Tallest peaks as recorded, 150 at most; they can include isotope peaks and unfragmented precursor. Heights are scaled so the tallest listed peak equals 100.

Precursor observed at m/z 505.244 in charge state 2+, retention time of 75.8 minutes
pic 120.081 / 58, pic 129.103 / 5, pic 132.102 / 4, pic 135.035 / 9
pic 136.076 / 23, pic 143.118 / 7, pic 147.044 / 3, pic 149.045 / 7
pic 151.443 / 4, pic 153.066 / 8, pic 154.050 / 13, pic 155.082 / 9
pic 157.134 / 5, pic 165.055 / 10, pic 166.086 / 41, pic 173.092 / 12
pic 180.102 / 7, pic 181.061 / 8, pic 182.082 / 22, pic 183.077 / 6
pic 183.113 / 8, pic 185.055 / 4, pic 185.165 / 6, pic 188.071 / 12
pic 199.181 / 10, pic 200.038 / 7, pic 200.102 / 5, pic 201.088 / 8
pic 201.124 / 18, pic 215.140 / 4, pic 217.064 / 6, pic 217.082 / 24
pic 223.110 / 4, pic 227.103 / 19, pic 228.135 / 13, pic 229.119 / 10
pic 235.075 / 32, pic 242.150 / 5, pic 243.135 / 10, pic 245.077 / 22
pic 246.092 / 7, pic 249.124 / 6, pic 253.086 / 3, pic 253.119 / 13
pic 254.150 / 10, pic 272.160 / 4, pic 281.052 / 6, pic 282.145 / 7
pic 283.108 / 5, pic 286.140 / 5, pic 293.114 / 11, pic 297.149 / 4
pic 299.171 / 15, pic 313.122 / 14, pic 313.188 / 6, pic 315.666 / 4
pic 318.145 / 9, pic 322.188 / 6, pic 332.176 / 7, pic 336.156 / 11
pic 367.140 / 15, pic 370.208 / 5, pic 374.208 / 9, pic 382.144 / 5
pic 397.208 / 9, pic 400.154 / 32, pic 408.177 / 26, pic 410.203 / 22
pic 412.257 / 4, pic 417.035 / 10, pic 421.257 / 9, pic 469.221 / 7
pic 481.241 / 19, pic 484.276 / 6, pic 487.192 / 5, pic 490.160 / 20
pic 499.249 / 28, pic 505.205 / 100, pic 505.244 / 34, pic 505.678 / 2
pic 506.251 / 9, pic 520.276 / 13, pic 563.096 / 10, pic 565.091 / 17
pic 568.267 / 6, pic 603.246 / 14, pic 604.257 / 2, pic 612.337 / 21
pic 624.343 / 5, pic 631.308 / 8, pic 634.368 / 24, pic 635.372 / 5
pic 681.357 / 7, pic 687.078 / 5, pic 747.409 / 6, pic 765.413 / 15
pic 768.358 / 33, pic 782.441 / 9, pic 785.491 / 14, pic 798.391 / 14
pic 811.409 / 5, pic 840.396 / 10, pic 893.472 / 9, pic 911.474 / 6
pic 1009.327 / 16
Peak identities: 120.081 [imm F] | 166.086 [y1] | 217.082 [a2] | 245.077 [b2] | 322.188 [y2] | 421.257 [y3] | 490.160 [b4] | 505.244 [p²⁺] | 634.368 [y5] | 635.372 [y5 13C] | 765.413 [y6]
Potential peptides:
1. DEMNVVRF: 0.99
Formula: C43H68N12O14S | Calculated mass: 1008.4699 Da | Explained intensity: 20% | Bond coverage: 6 of 7 | Species: Homo sapiens | Neutral mass: 1008.473 Da | Residues the ladder does not order: D1-E2

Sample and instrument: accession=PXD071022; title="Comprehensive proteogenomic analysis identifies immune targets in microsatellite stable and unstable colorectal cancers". Organism of origin: Homo sapiens. Sample details: material: primary tumor tissue (large intestine); clinical group: colorectal adenocarcinoma; extract: HLA class I peptides (W6/32 immunoprecipitation). Prep note: protease digestion skipped. The instrument used was Orbitrap Ascend.